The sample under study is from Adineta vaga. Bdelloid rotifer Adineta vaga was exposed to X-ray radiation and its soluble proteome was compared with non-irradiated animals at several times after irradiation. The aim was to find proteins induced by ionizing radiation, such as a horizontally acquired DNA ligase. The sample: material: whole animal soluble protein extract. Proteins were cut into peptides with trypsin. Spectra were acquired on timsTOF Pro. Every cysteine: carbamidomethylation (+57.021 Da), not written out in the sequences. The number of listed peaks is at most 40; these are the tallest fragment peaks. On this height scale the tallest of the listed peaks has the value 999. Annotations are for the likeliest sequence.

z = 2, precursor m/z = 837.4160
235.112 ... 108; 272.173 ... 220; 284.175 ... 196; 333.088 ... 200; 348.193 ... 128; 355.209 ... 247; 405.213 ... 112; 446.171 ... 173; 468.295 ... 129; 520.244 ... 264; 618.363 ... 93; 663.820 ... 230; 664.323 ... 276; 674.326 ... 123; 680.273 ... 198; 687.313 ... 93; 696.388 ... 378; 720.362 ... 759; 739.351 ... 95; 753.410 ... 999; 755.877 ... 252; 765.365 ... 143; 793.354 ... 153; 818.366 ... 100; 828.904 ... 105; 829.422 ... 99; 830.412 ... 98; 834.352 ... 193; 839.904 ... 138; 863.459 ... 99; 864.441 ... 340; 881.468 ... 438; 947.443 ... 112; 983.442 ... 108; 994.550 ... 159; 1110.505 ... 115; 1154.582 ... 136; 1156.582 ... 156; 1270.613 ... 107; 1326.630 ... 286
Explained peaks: 284.175 -> y2, 355.209 -> y3, 468.295 -> y4, 696.388 -> y6, 753.410 -> y7, 881.468 -> y8, 994.550 -> y9, 1154.582 -> y10, 1326.630 -> y12, 663.820 -> y12^2+, 720.362 -> y13^2+, 755.877 -> y14^2+, 235.112 -> b2, 348.193 -> b3, 405.213 -> b4, 520.244 -> b5, 680.273 -> b6, 793.354 -> b7, 864.441 -> y8-NH3, 765.365 -> a7, 828.904 -> p-NH3^2+, 333.088 -> int(GDC), 446.171 -> int(IGDC), 664.323 -> y12^2+ isotope
Possible peptides: {"YAIGDCIQGPMLAHK": "almost certain"}
Modified residues: only the fixed ones
Elemental formula: C73H116N20O21S2
Cleavages seen: 12 of 14
Neutral mass: 1672.817 Da
Order not shown by the fragments: P10-M11, H14-K15